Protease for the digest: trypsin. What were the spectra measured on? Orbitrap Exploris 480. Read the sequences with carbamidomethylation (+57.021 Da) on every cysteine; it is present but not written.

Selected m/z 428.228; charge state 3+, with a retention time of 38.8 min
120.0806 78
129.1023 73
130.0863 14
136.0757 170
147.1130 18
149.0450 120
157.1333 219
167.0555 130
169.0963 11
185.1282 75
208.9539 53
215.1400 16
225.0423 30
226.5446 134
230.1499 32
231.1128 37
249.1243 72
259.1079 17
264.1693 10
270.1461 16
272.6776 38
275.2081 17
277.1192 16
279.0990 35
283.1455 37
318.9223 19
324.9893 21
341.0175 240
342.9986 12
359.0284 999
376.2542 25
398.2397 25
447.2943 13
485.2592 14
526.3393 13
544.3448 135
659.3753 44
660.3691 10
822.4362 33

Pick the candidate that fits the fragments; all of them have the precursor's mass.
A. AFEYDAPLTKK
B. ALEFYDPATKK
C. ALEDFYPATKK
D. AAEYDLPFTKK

Option B: ALEFYDPATKK.

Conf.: 0.99
Annotated peaks: {"120.0806": "immonium F", "129.1023": "y1-H2O", "130.0863": "y1-NH3", "136.0757": "immonium Y", "147.1130": "y1", "157.1333": "a2", "185.1282": "b2", "270.1461": "int PAT", "272.6776": "y5 2+", "275.2081": "y2", "376.2542": "y3", "398.2397": "int PATK", "447.2943": "y4", "485.2592": "y8 2+", "526.3393": "y5-H2O", "544.3448": "y5", "659.3753": "y6", "822.4362": "y7"}